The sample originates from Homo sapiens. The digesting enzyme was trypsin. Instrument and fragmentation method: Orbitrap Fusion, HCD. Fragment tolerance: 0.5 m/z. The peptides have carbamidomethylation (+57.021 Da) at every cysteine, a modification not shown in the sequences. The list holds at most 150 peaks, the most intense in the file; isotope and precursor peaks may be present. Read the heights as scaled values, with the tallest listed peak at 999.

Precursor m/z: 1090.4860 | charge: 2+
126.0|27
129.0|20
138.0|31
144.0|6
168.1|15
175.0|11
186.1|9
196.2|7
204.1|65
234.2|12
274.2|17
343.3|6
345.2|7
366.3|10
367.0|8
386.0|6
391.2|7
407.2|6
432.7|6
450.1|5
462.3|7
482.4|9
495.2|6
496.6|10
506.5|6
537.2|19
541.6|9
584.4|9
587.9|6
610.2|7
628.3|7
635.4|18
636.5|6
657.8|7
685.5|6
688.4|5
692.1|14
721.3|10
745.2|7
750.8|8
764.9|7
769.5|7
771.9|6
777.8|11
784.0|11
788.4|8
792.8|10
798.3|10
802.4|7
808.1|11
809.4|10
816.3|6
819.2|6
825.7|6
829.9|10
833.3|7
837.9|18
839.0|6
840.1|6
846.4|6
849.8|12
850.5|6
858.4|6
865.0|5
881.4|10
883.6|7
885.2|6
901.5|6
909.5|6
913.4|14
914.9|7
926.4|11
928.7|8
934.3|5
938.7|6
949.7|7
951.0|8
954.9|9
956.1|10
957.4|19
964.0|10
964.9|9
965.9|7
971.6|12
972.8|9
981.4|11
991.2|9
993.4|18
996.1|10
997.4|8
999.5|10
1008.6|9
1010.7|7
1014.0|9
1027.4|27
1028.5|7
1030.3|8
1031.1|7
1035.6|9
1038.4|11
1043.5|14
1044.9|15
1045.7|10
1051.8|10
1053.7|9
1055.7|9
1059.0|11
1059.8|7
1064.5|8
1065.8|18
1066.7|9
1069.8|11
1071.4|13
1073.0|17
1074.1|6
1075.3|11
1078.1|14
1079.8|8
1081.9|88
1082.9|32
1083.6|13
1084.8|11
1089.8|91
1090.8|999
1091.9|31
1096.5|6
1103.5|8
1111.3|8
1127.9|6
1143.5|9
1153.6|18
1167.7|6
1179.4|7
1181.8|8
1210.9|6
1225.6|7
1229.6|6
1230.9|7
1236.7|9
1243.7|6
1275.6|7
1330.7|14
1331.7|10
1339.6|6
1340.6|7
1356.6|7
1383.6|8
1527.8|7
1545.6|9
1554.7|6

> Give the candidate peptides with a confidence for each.
KVDYESQSTDTQNFSSESK (confidence 0.99)

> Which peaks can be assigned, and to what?
- y2 +SK, 234.2
- y4 +SE, 450.1
- y5 +S, 537.2
- y7 +NF, 798.3
- y8 +Q, 926.4
- y9 +T, 1027.4
- y11 +TD, 1243.7
- y12 +S, 1330.7
- y14 +SQ, 1545.6
- y15²⁺ +E, 837.9
- b3 +KVD, 343.3
- b5 +YE, 635.4
- b7 +SQ, 850.5
- b9 +ST, 1038.4
- b10 +D, 1153.6
- y3-H2O, 345.2
- y11-H2O, 1225.6
- y14-H2O, 1527.8
- b7-NH3, 833.3
- b11-H2O, 1236.7
- prec-H2O²⁺, 1081.9
- b5+i, 636.5
- y9+i, 1028.5
- y12+i, 1331.7

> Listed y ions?
y2, y4, y5, y7, y8, y9, y11, y12, y14 and y15.

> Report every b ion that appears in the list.
b3, b5, b7, b9 and b10.